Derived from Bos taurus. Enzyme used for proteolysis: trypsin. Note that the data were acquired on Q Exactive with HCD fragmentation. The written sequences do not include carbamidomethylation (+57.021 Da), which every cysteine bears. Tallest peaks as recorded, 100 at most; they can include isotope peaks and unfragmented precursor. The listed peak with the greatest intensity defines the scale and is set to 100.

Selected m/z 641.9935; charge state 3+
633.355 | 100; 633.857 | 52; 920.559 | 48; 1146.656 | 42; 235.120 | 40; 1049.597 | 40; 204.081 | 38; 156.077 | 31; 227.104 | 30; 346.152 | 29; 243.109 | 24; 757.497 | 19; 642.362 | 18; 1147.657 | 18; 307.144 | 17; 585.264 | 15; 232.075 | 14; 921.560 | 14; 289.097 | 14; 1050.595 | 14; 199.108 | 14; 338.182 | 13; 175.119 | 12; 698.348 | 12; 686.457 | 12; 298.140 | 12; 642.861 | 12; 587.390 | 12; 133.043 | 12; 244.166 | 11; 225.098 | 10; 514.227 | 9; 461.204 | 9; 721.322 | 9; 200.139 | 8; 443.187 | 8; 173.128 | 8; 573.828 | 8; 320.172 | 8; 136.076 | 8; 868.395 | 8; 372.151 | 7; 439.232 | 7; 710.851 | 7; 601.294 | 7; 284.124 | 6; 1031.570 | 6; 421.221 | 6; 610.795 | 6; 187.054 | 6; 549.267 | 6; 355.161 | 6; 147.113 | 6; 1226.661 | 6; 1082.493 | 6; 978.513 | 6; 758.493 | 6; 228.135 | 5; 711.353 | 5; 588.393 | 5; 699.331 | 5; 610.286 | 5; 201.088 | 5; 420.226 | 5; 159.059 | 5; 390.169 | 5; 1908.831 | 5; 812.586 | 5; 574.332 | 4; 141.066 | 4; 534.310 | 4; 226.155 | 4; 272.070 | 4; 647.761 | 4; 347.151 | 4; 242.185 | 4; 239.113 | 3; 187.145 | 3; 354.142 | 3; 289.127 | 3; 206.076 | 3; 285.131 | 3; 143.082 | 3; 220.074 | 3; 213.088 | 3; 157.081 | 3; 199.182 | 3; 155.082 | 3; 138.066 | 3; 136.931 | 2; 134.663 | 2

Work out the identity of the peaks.
156.077 y1 +H, 243.109 y2 +S, 372.151 y3 +E, 443.187 y4 +A, 514.227 y5 +A, 585.264 y6 +A, 698.348 y7 +L, 232.075 b2 +CA, 289.097 b3 +G, 138.066 y1-H2O, 225.098 y2-H2O, 354.142 y3-H2O, 133.043 a1, 204.081 a2, 284.124 internal-GPE, 298.140 internal-PEA, 355.161 internal-AGPE, 157.081 y1 isotope

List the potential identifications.
CAGPEALKGQTLLAAAESH
Confidence: 0.99
Lower-ranked matches: none close
Another precursor seems to contribute: HPEYAVSVLLR (2+, m/z 642.36): 175.119 y1, 235.120 b2, 587.390 y5, 686.457 y6, 757.497 y7, 920.559 y8, 1049.597 y9, 1146.656 y10